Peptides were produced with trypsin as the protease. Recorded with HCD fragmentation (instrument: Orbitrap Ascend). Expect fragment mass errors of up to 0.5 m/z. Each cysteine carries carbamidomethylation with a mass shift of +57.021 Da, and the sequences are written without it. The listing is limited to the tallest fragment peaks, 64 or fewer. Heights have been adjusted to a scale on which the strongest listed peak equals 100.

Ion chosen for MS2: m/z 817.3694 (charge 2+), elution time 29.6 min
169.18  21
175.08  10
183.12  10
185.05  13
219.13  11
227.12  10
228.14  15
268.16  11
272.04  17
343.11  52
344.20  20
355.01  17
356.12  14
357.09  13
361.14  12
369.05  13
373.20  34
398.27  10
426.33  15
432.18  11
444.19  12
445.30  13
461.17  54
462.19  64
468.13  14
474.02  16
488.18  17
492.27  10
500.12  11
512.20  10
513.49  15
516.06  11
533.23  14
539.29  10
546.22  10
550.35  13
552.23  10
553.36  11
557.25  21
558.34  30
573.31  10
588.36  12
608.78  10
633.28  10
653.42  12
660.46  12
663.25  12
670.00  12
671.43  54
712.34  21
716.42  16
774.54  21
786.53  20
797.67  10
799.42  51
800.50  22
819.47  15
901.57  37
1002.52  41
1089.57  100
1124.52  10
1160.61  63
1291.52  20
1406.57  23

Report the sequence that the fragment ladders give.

Precursor m/z 817.3694 at 2+ works out to 1632.724 Da neutral mass.

y series, C-terminal residue first, counted from water plus a proton (19.018):
y ion 185.05: +166.03 = a stretch of undetermined residues
y ion 272.04: +86.99 = S
y ion 513.49: +241.45 = a gap that fits K/Q + L/I (order open)
y ion 671.43: +157.94 = a gap that fits A + S, or G + T (order open)
y ion 786.53: +115.10 = D
y ion 901.57: +115.04 = D
y ion 1002.52: +100.95 = T
y ion 1089.57: +87.05 = S
y ion 1160.61: +71.04 = A
y ion 1291.52: +130.91 = M
y ion 1406.57: +115.05 = D
MH+ minus the last y ion: 227.16 = a gap that fits A + R, or K/Q + V, or L/I + N (order open)

b series, reading in from the N-terminus, initial value a proton (1.007):
b2 228.14: +227.13 = a gap that fits A + R, or K/Q + V, or L/I + N (order open)
b3 343.11: +114.97 = D
b4 474.02: +130.91 = M

Putting the steps together: [227.13 Da]DMASTDD[157.94 Da][241.45 Da]S[166.03 Da]. This is not a full sequence.

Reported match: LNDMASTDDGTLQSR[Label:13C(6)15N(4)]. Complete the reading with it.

LN accounts for the 227.13 gap (calc. 227.127).
GT accounts for the 157.94 gap (calc. 158.069).
LQ accounts for the 241.45 gap (calc. 241.143).
R[Label:13C(6)15N(4)] accounts for the 166.03 gap (calc. 166.109).
Its calculated mass is 1632.729 Da, and the precursor gives 1632.724.

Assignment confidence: near certain
Fragment annotation:
185.05	y1
272.04	y2
513.49	y4
671.43	y6
786.53	y7
901.57	y8
1002.52	y9
1089.57	y10
1160.61	y11
1291.52	y12
1406.57	y13
228.14	b2
343.11	b3
474.02	b4
653.42	y6-H2O
716.42	b7-NH3